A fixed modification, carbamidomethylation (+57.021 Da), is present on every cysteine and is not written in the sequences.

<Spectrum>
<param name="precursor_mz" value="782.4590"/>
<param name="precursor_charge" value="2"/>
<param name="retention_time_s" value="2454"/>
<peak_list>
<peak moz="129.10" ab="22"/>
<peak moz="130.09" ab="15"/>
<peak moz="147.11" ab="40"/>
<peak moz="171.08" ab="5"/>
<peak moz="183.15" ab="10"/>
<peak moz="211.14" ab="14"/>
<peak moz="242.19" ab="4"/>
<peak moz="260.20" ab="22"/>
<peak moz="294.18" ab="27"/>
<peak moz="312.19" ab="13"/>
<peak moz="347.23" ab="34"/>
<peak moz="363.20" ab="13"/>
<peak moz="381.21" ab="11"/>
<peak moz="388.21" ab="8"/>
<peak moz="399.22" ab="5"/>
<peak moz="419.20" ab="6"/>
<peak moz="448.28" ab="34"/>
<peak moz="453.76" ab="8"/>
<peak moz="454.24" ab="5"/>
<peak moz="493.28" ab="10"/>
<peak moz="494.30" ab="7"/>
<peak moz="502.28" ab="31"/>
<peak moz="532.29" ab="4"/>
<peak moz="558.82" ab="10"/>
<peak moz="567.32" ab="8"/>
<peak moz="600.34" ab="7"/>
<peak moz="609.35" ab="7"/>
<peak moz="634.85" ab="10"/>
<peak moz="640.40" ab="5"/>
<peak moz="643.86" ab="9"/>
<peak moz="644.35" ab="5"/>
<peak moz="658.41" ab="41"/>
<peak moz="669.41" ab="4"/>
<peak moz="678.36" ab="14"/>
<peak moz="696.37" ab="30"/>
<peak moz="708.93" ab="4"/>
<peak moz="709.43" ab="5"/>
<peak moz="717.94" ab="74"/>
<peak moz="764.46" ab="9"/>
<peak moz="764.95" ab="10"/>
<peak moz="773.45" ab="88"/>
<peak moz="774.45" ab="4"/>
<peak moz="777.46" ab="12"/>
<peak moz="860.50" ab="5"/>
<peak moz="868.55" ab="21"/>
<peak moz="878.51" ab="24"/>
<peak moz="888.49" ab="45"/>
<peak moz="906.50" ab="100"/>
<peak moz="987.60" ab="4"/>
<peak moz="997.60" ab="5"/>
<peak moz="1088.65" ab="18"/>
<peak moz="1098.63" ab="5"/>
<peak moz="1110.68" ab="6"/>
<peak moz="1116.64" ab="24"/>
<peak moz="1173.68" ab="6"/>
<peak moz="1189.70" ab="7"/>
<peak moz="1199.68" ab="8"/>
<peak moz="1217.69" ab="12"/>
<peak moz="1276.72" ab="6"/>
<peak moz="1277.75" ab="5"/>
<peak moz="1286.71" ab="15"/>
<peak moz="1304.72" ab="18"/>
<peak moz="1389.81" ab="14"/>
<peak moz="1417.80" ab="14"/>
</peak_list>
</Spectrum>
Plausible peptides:
#1 EPARLEPLPLTSLK - very strong, 99%
Modified residues: none
Chemical formula: C71H122N18O21
Calculated mass: 1562.9032 Da
Backbone bonds with an ion: 11 of 13
Annotated peaks:
b8: 906.50
p-H2O++: 773.45
y13++: 717.94
b8-H2O: 888.49
y6: 658.41
y1: 147.11
y3: 347.23
y4: 448.28
b9++: 502.28
b6: 696.37
internal PLT-H2O: 294.18
a8: 878.51
b10: 1116.64
y2: 260.20
y1-H2O: 129.10
y8: 868.55
a10: 1088.65
b12: 1304.72
y1-NH3: 130.09
b12-H2O: 1286.71
a13: 1389.81
internal PL: 211.14
b13: 1417.80
b6-H2O: 678.36
internal PLT: 312.19
b11: 1217.69
internal PL-CO: 183.15
b10++: 558.82
b9-H2O++: 493.28
b12-H2O++: 643.86
b7-H2O++: 388.21
b8++: 453.76
b11-H2O: 1199.68
b5: 567.32
b11++: 609.35
b11-H2O++: 600.34
y10: 1110.68
a12: 1276.72
b4: 454.24
y13-NH3++: 709.43
internal PLTS: 399.22
y6-H2O: 640.40
b12-NH3++: 644.35
b10-H2O: 1098.63
y9: 997.60
y2-H2O: 242.19
y13-H2O++: 708.93
y12++: 669.41

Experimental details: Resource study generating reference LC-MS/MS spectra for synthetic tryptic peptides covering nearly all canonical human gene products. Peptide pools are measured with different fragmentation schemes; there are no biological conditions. Sample details: run type: standard. MS/MS fragmentation: HCD. Origin: chemical peptide synthesis.